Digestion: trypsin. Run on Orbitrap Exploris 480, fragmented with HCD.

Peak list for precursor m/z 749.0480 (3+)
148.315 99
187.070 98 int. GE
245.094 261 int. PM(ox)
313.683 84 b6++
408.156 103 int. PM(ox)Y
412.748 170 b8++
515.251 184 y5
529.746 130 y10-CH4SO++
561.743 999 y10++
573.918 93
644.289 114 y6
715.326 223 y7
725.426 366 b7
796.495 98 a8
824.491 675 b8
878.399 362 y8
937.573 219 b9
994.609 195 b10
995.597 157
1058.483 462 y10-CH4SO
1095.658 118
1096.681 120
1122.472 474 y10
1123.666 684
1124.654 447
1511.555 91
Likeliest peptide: RPGTITVVIGEPM(ox)YAEGEGPR, probability 0.99
PTMs: oxidation on M13 | Theoretical neutral mass: 2244.1209 Da | Mass error: +0.6 ppm | Cleavages seen: 10 of 20